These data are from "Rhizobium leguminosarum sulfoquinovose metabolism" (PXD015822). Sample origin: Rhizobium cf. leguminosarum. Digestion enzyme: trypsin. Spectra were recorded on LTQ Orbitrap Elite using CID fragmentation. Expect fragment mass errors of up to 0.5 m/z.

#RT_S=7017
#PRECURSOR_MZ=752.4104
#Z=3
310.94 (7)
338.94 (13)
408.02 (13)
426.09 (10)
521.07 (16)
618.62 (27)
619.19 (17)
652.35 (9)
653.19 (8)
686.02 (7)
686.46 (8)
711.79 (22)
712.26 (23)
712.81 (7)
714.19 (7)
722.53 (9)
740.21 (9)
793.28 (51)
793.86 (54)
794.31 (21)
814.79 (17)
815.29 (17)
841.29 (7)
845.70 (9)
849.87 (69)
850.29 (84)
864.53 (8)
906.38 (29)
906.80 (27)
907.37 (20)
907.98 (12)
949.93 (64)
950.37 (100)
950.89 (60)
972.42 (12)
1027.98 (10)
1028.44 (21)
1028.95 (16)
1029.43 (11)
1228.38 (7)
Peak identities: 619.19 = y12^2, 712.26 = y13^2, 793.86 = y14^2, 850.29 = y15^2, 906.38 = y16^2, 950.37 = y17^2, 1028.44 = y19^2, 686.02 = y19^3, 426.09 = b5-18, 652.35 = b7-18, 815.29 = b8-18
Top candidate: EAGVSIIYWGGLHTEAGLIIR - high, 90%
Modified residues: none
Molecular formula: C104H163N27O29
Matched intensity: 40%
Bond coverage: 7 of 20
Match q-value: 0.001
Precursor neutral mass: 2254.209 Da